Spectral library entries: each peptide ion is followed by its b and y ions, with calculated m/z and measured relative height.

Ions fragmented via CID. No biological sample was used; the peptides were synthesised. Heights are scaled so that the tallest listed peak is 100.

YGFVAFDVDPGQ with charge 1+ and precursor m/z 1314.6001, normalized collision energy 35
467.229 1 b4 / 538.266 5 b5 / 630.273 1 y6 / 685.334 8 b6 / 777.341 5 y7 / 800.361 20 b7 / 848.378 4 y8 / 899.430 25 b8 / 947.447 2 y9 / 1014.457 100 b9
1111.510 1 b10 / 1168.531 22 b11

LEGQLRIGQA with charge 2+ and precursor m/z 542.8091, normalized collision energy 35
218.114 5 y2 / 243.134 29 b2 / 275.135 8 y3 / 300.155 9 b3 / 329.206 1 y6^2 / 388.219 18 y4 / 393.235 7 y7^2 / 421.746 7 y8^2 / 428.214 15 b4 / 434.256 4 b8^2
486.267 15 y9^2 / 498.285 61 b9^2 / 657.404 41 y6 / 697.399 43 b6 / 785.463 11 y7 / 810.483 31 b7 / 842.484 100 y8 / 867.505 13 b8 / 971.527 5 y9

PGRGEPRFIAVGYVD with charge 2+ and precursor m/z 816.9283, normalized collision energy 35
311.183 3 b3 / 368.204 3 b4 / 375.704 3 b7^2 / 449.238 2 b8^2 / 453.198 2 y4 / 497.247 68 b5 / 505.780 3 b9^2 / 541.299 6 b10^2 / 552.266 2 y5 / 590.833 13 b11^2
594.299 3 b6 / 619.344 10 b12^2 / 623.304 3 y6 / 661.841 2 y12^2 / 700.875 65 b13^2 / 736.388 45 y7 / 739.891 6 y13^2 / 750.401 100 b7 / 768.402 13 y14^2 / 883.456 2 y8
897.469 3 b8 / 1039.557 3 y9 / 1136.610 66 y10 / 1322.674 8 y12

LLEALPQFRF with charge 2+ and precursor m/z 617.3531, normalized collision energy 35
227.175 6 b2 / 322.187 4 y2 / 347.687 4 y5^2 / 356.218 5 b3 / 427.255 17 b4 / 469.256 6 y3 / 504.269 9 y8^2 / 534.814 65 b9^2 / 540.339 45 b5 / 560.811 21 y9^2
597.314 4 y4 / 637.392 2 b6 / 694.367 100 y5 / 765.451 2 b7 / 807.451 15 y6 / 878.488 10 y7 / 912.519 3 b8 / 1007.531 15 y8 / 1068.620 3 b9 / 1120.615 2 y9

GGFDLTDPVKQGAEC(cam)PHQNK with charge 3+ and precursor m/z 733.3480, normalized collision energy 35
261.156 3 y2 / 262.119 4 b3 / 263.640 6 y4^2 / 312.167 4 y5^2 / 377.146 13 b4 / 389.214 6 y3 / 392.182 5 y6^2 / 456.703 1 y7^2 / 490.230 12 b5 / 492.222 3 y8^2
515.764 2 b10^2 / 520.733 5 y9^2 / 526.273 6 y4 / 579.793 5 b11^2 / 584.762 2 y10^2 / 591.277 8 b6 / 608.304 7 b12^2 / 623.326 32 y5 / 643.822 13 b13^2 / 648.809 12 y11^2
698.344 4 y12^2 / 706.304 22 b7 / 708.344 8 b14^2 / 746.870 67 y13^2 / 783.357 16 y6 / 788.359 13 b15^2 / 803.357 1 b8 / 804.383 42 y14^2 / 836.885 2 b16^2 / 854.907 100 y15^2
902.425 12 b9 / 905.415 22 b17^2 / 911.449 51 y16^2 / 912.399 25 y7 / 968.963 50 y17^2 / 983.436 5 y8 / 1026.466 10 b19^2 / 1030.520 4 b10 / 1040.458 12 y9 / 1042.497 3 y18^2
1158.579 5 b11 / 1168.516 3 y10 / 1215.600 2 b12 / 1286.638 2 b13 / 1415.680 3 b14

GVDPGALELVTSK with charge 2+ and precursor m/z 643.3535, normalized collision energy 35
234.145 1 y2 / 272.124 6 b3 / 335.193 8 y3 / 426.198 2 b5 / 434.261 5 y4 / 497.235 9 b6 / 507.795 100 y10^2 / 547.345 4 y5 / 565.309 62 y11^2 / 610.320 6 b7
676.388 8 y6 / 739.362 3 b8 / 789.472 14 y7 / 852.446 5 b9 / 860.509 3 y8 / 917.530 3 y9 / 951.515 11 b10 / 1014.583 34 y10 / 1052.562 3 b11 / 1129.610 12 y11

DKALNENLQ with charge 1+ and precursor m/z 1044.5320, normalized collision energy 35
428.250 7 b4 / 542.293 8 b5 / 617.289 5 y5 / 671.336 18 b6 / 730.373 8 y6 / 785.379 17 b7 / 801.410 11 y7 / 898.463 100 b8 / 929.505 34 y8

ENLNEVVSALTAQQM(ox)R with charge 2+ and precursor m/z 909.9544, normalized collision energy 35
322.154 3 y2 / 450.213 18 y3 / 471.220 2 b4 / 560.793 4 y10^2 / 578.271 54 y4 / 600.262 5 b5 / 649.309 51 y5 / 699.331 17 b6 / 731.870 1 y13^2 / 750.356 91 y6
788.412 7 y14^2 / 798.399 27 b7 / 845.433 4 y15^2 / 863.440 53 y7 / 885.431 7 b8 / 934.477 28 y8 / 956.468 18 b9 / 1021.510 100 y9 / 1069.552 35 b10 / 1120.578 58 y10
1170.600 19 b11 / 1219.646 18 y11 / 1241.637 15 b12 / 1348.689 7 y12 / 1369.696 11 b13 / 1462.732 5 y13 / 1497.754 6 b14 / 1644.790 4 b15

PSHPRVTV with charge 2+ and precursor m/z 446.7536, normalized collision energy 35
185.092 4 b2 / 219.134 2 y2 / 286.182 2 y5^2 / 288.156 1 b5^2 / 322.151 10 b3 / 337.690 2 b6^2 / 354.711 98 y6^2 / 388.214 43 b7^2 / 398.227 19 y7^2 / 474.303 2 y4
571.356 100 y5 / 674.373 2 b6 / 708.415 15 y6 / 775.421 2 b7 / 795.447 4 y7

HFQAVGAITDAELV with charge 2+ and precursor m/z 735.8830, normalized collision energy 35
231.170 3 y2 / 413.193 2 b3 / 484.230 3 b4 / 520.762 1 b10^2 / 546.277 1 y5 / 556.280 5 b11^2 / 583.299 12 b5 / 620.801 46 b12^2 / 640.320 2 b6 / 647.325 11 y6
677.344 100 b13^2 / 711.357 11 b7 / 760.409 6 y7 / 824.441 21 b8 / 888.467 7 y9 / 925.489 6 b9 / 987.536 2 y10 / 1040.516 4 b10 / 1058.573 1 y11 / 1111.553 5 b11
1240.596 21 b12

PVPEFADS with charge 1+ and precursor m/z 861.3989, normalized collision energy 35
423.224 2 b4 / 439.182 3 y4 / 570.292 6 b5 / 641.329 12 b6 / 665.278 100 y6 / 756.356 21 b7 / 764.346 1 y7

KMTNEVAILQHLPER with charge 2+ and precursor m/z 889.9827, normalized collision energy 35
361.190 2 b3 / 401.214 35 y3 / 444.236 2 b8^2 / 475.233 1 b4 / 500.778 4 b9^2 / 514.298 19 y4 / 588.348 2 y10^2 / 604.276 5 b5 / 633.337 4 b11^2 / 651.357 29 y5
652.870 6 y11^2 / 689.879 1 b12^2 / 703.344 11 b6 / 709.891 1 y12^2 / 760.415 20 y13^2 / 774.381 10 b7 / 779.416 32 y6 / 802.927 1 b14^2 / 825.935 100 y14^2 / 892.500 2 y7
1000.550 13 b9 / 1005.584 32 y8 / 1076.621 56 y9 / 1128.608 10 b10 / 1175.690 27 y10 / 1265.667 16 b11 / 1304.732 7 y11 / 1378.751 34 b12 / 1418.775 6 y12 / 1519.823 6 y13
1604.846 6 b14 / 1650.863 2 y14

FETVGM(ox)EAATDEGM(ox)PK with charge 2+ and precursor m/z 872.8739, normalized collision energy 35
244.166 1 y2 / 277.118 6 b2 / 378.166 9 b3 / 391.201 4 y3 / 432.692 1 y8^2 / 448.222 14 y4 / 477.234 5 b4 / 534.256 4 b5 / 577.265 18 y5 / 606.250 4 y11^2
634.760 13 y12^2 / 681.291 8 b6 / 684.294 20 y13^2 / 692.292 27 y6 / 734.818 78 y14^2 / 793.340 64 y7 / 799.340 6 y15^2 / 810.334 18 b7 / 864.377 76 y8 / 881.371 3 b8
935.414 50 y9 / 952.408 17 b9 / 1053.456 8 b10 / 1064.456 38 y10 / 1168.483 12 b11 / 1211.492 17 y11 / 1268.513 100 y12 / 1297.525 10 b12 / 1354.547 3 b13 / 1367.582 14 y13
1468.629 5 y14 / 1501.582 25 b14